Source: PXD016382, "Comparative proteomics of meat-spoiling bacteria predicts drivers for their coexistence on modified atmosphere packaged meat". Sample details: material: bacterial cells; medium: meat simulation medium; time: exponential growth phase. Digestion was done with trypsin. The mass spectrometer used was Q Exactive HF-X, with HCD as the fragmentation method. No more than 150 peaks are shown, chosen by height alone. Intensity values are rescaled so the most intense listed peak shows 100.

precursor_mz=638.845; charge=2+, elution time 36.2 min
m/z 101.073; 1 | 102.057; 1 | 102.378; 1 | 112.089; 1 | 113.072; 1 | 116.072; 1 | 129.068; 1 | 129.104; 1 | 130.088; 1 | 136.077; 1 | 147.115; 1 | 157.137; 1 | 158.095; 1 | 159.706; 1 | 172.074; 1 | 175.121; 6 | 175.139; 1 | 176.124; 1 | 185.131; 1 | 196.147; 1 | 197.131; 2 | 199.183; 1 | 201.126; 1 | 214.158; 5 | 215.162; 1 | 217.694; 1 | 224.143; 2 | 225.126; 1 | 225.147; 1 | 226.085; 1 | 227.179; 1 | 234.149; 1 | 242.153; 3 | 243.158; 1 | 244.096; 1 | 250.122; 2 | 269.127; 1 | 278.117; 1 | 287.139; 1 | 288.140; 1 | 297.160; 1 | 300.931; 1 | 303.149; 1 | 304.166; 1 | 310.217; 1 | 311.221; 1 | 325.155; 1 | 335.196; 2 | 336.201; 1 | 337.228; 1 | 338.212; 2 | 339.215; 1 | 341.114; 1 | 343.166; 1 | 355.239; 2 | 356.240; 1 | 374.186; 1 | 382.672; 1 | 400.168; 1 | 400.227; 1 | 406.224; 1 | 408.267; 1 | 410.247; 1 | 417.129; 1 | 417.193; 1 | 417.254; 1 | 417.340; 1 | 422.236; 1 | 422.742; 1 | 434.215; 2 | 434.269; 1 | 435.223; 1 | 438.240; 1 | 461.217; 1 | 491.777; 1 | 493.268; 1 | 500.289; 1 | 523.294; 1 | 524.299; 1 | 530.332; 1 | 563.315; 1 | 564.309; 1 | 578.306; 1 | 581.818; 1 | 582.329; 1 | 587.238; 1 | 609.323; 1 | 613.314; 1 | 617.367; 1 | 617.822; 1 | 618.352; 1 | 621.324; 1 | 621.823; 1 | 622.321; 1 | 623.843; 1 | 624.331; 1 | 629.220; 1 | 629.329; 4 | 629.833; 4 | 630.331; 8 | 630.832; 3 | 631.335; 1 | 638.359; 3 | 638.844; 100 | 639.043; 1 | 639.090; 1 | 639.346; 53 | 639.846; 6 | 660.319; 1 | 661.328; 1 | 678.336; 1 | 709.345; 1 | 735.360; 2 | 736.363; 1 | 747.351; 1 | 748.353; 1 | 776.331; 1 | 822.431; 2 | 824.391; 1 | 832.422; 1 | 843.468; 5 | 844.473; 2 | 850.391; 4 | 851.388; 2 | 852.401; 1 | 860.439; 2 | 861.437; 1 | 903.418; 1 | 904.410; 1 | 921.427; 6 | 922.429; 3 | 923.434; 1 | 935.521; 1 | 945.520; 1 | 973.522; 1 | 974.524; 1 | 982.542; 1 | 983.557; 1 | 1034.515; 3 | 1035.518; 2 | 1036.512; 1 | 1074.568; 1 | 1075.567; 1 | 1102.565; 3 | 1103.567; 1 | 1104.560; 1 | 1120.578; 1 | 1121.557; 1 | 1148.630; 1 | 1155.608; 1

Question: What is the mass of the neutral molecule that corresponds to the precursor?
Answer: With 1.00728 as the proton mass, (m/z − 1.00728) × 2 = 1275.675 Da.

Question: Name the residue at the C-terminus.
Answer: Arginine, i.e. R.

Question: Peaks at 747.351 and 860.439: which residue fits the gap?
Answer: Delta = 113.088; match: leucine or isoleucine (L/I) (residue mass 113.084).

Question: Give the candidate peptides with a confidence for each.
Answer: NYRPESIIER
Probability correct: 99%

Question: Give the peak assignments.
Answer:
* 175.121 = y1
* 304.166 = y2
* 417.254 = y3
* 530.332 = y4
* 617.367 = y5
* 843.468 = y7
* 422.236 = y7²⁺
* 500.289 = y8²⁺
* 581.818 = y9²⁺
* 278.117 = b2
* 434.215 = b3
* 660.319 = b5
* 747.351 = b6
* 860.439 = b7
* 973.522 = b8
* 1102.565 = b9
* 158.095 = y1-NH3
* 287.139 = y2-NH3
* 400.227 = y3-NH3
* 982.542 = y8-NH3
* 491.777 = y8-NH3²⁺
* 417.193 = b3-NH3
* 250.122 = a2
* 406.224 = a3
* 1074.568 = a9
* 629.833 = precursor-H2O²⁺
* 630.331 = precursor-NH3²⁺
* 638.844 = precursor²⁺
* 102.057 = immonium E
* 112.089 = immonium R-NH3
* 136.077 = immonium Y
* 176.124 = y1 isotope
* 288.140 = y2-NH3 isotope
* 422.742 = y7²⁺ isotope
* 435.223 = b3 isotope
* 630.832 = precursor-NH3²⁺ isotope
* 631.335 = precursor-NH3²⁺ 2nd isotope
* 639.346 = precursor²⁺ isotope
* 639.846 = precursor²⁺ 2nd isotope
* 661.328 = b5 isotope
* 748.353 = b6 isotope
* 844.473 = y7 isotope
* 861.437 = b7 isotope
* 974.524 = b8 isotope
* 1075.567 = a9 isotope
* 1103.567 = b9 isotope
Further peaks fit a co-eluting peptide: QLIADGDEVTSK (2+, m/z 638.33): y1 147.115, y2 234.149, b2 242.153, y3 335.196, b3 355.239, y4 434.269, y5 563.315, y6 678.336, y7 735.360, y8 850.391, y9 921.427, y10 1034.515